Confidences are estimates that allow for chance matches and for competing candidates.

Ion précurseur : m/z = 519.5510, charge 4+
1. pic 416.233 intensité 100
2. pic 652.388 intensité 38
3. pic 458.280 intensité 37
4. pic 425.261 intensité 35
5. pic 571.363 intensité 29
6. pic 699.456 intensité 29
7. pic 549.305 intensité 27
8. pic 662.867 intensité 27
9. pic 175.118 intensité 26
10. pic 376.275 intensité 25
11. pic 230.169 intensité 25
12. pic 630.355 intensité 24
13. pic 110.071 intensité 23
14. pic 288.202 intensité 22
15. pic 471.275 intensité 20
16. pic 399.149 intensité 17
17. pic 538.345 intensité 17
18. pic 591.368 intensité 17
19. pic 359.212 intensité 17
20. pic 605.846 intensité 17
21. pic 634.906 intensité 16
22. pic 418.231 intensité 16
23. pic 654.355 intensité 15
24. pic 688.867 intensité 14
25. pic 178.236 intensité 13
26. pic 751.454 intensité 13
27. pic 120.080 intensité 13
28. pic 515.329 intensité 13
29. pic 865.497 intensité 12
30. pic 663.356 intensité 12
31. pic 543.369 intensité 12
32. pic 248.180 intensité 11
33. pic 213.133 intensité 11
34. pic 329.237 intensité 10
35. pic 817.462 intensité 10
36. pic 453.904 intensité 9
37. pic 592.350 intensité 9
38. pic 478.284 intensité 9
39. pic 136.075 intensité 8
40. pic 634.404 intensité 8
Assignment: VELK[TMT6plex]PGEDLNVNIHLR (prob. 99%)
Modifications: a TMT 6/10/11-plex tag on K4
Theoretical neutral mass: 2074.1738 Da
Error: +0.5 ppm
Matched intensity: 46%
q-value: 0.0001
From protein: Complement C3 (C3, A0ABI8ASK7)
Protein's organism: Felis catus
Marked peaks:
1. pic 416.233 intensité 100 unknown
2. pic 652.388 intensité 38 y5
3. pic 458.280 intensité 37 unknown
4. pic 425.261 intensité 35 y3
5. pic 571.363 intensité 29 unknown
6. pic 699.456 intensité 29 b4
7. pic 549.305 intensité 27 b8(2+)
8. pic 662.867 intensité 27 b10(2+)
9. pic 175.118 intensité 26 y1
10. pic 376.275 intensité 25 unknown
11. pic 230.169 intensité 25 intact tag
12. pic 630.355 intensité 24 unknown
13. pic 110.071 intensité 23 immonium H
14. pic 288.202 intensité 22 y2
15. pic 471.275 intensité 20 unknown
16. pic 399.149 intensité 17 PGED internal
17. pic 538.345 intensité 17 y4
18. pic 591.368 intensité 17 unknown
19. pic 359.212 intensité 17 unknown
20. pic 605.846 intensité 17 b9(2+)
21. pic 634.906 intensité 16 unknown
22. pic 418.231 intensité 16 unknown
23. pic 654.355 intensité 15 b10-17(2+)
24. pic 688.867 intensité 14 y12(2+)
25. pic 178.236 intensité 13 unknown
26. pic 751.454 intensité 13 y6
27. pic 120.080 intensité 13 unknown
28. pic 515.329 intensité 13 unknown
29. pic 865.497 intensité 12 y7
30. pic 663.356 intensité 12 unknown
31. pic 543.369 intensité 12 unknown
32. pic 248.180 intensité 11 unknown
33. pic 213.133 intensité 11 y3(2+)
34. pic 329.237 intensité 10 unknown
35. pic 817.462 intensité 10 unknown
36. pic 453.904 intensité 9 unknown
37. pic 592.350 intensité 9 unknown
38. pic 478.284 intensité 9 unknown
39. pic 136.075 intensité 8 unknown
40. pic 634.404 intensité 8 unknown

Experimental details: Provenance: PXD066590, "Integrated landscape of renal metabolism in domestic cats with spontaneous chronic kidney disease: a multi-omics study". Sample: Felis catus. Recorded for this sample: material: kidney cortex. Digestion protease: trypsin. The measurements were made on Orbitrap Fusion Lumos.